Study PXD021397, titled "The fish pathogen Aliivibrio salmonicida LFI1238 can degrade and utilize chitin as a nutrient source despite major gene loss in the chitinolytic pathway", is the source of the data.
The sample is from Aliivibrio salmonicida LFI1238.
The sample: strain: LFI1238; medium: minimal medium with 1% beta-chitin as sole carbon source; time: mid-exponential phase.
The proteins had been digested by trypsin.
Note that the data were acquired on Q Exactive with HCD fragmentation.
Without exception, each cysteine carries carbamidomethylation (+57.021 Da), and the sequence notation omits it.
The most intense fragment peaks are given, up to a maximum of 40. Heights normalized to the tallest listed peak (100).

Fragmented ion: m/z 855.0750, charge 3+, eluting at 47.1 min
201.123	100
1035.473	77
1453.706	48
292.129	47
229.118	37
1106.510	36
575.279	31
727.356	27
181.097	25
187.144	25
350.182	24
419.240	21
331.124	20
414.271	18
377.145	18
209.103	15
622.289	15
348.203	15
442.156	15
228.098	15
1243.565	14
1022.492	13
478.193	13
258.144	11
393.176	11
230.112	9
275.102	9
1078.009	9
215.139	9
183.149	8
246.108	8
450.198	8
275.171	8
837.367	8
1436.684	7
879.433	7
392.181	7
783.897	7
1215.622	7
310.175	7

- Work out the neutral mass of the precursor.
  Neutral mass: 2562.203 Da; formula: (m/z − 1.00728) × 3.

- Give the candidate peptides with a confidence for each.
  DIYQTNDFIPLHAPTFDGNEQK
Certainty: near certain
Competing matches: none

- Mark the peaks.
  201.123 → a2
209.103 → internal HA
229.118 → b2
230.112 → internal QT
258.144 → y2-17
275.171 → y2
292.129 → internal YQ
331.124 → internal TND
348.203 → internal PLH
377.145 → internal NDF
392.181 → b3
393.176 → internal YQT
419.240 → internal PLHA
478.193 → internal TNDF
575.279 → y5
622.289 → y11^2
727.356 → y13^2
783.897 → y14^2
837.367 → y7
1022.492 → y18^2
1035.473 → y9
1078.009 → y19-17^2
1106.510 → y10
1243.565 → y11
1436.684 → y13-17
1453.706 → y13

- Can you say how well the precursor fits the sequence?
  Computed m/z 855.0748, giving +0.2 ppm error.

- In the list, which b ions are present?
  b2 and b3.